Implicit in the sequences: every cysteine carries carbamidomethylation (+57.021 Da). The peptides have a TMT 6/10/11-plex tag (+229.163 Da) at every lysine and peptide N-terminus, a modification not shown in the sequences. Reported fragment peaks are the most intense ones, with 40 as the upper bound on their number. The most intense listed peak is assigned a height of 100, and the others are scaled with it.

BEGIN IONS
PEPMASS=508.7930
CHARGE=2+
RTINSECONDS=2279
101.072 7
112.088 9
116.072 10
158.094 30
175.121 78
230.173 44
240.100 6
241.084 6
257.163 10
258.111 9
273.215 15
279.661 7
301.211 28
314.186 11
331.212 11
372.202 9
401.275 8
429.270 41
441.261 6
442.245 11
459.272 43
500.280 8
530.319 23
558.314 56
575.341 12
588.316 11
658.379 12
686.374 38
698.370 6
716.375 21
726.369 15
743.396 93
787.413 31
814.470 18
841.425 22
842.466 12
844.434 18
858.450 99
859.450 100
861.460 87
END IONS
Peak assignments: 175.121: y1+, 331.212: y3+, 459.272: y4+, 588.316: y5+, 716.375: y6+, 301.211: b1+, 429.270: b2+, 558.314: b3+, 686.374: b4+, 743.396: b5+, 842.466: b6+, 158.094: y1-NH3+, 257.163: y2-NH3+, 314.186: y3-NH3+, 441.261: y4-H2O+, 442.245: y4-NH3+, 698.370: y6-H2O+, 726.369: b5-NH3+, 273.215: a1+, 401.275: a2+, 530.319: a3+, 658.379: a4+, 814.470: a6+, 500.280: parent-NH3++, 240.100: int. QE-H2O, 258.111: int. QE, 101.072: Q immonium, 112.088: R-NH3 immonium, 230.173: tag ion
Best hit: AQEQGVR [near certain]
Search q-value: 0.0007
Protein match: Stage 0 sporulation protein A homolog (Dhaf_4841, B8FZ84)
Position in protein: 91-97
Measured neutral mass: 1015.571 Da
Residues whose order the peaks leave open: none

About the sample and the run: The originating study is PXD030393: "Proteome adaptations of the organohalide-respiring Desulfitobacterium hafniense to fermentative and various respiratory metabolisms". Origin (species): Desulfitobacterium hafniense DCB-2. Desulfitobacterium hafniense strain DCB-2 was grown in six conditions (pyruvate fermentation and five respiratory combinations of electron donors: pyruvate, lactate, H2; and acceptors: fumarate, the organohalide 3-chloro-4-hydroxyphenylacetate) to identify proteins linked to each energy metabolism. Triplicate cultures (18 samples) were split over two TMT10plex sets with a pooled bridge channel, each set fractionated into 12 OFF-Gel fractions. Experimental condition: strain: DCB-2; material: cells; extract: OFF-Gel peptide fraction; fraction: 07. The digestion used trypsin. The spectra come from Orbitrap Fusion Lumos, and fragmentation was by HCD.